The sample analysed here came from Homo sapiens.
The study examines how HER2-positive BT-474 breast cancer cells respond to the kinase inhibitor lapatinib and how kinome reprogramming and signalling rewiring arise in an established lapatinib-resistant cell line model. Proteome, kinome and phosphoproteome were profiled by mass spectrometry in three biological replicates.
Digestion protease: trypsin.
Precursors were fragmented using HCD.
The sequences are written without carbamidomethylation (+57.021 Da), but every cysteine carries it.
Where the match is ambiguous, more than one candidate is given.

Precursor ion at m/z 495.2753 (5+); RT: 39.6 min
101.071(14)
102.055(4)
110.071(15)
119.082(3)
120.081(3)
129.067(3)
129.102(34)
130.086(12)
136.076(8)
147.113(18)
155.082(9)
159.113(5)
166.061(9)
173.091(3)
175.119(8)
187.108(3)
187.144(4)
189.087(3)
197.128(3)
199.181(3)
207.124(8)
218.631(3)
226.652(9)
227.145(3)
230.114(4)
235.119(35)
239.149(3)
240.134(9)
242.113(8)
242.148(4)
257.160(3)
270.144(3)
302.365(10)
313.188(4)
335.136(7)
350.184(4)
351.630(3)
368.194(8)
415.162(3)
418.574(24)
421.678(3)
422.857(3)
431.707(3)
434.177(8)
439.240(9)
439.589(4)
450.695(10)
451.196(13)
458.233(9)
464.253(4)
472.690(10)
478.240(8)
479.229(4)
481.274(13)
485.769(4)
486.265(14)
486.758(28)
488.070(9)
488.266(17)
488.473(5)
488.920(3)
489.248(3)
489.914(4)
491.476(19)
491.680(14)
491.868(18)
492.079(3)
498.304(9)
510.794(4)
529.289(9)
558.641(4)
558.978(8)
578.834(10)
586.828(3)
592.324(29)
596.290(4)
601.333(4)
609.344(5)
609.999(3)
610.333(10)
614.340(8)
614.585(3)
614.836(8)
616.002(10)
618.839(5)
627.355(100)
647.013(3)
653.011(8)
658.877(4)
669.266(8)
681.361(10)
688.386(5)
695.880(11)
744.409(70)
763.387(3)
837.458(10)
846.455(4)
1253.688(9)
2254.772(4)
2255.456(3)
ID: QKQLQATSVPHPVSRPLNNTQK isolated at M+1
Reliability: 0.90
Modifications: none | Molecular formula: C106H179N35O33 | Monoisotopic mass: 2470.3405 Da | Share of listed intensity explained: 59% | Bonds covered: 12 of 21 | Protein: Aurora kinase A (AURKA, O14965) | Measured neutral mass: 2471.340 Da (M+1 peak) | Order not shown by the fragments: Q1-K2, Q3-L4, S8-V9, R15-Q21
Explained peaks: 101.07 [a1] | 110.07 [imm(H)] | 120.08 [b2-H2O 2+] | 129.10 [y1-H2O] | 130.09 [y1-NH3] | 147.11 [y1] | 155.08 [AT-H2O internal] | 159.11 [SV-CO internal] | 173.09 [AT internal] | 187.11 [SV internal] | 189.09 [TS internal] | 197.13 [VP internal] | 207.12 [PH-CO internal] | 230.11 [TQ internal] | 235.12 [PH internal] | 239.15 [b2-H2O] | 240.13 [b2-NH3] | 242.15 [QL internal] | 257.16 [b2] | 313.19 [LQA internal] | 368.19 [b3-NH3] | 418.57 [y11 3+] | 439.24 [b12 3+] | 464.25 [y12 3+] | 481.27 [b4-NH3] | 485.77 [y8 2+] | 491.48 [precursor-H2O 5+] | 491.68 [precursor-H2O 5+ iso1] | 498.30 [b4] | 529.29 [y9 2+] | 558.64 [y15 3+] | 558.98 [y15 3+ iso1] | 592.32 [y16 3+] | 616.00 [y17 3+] | 618.84 [y11-NH3 2+] | 627.36 [y11 2+] | 695.88 [y12 2+] | 744.41 [y13 2+] | 837.46 [y15 2+] | 1253.69 [y11]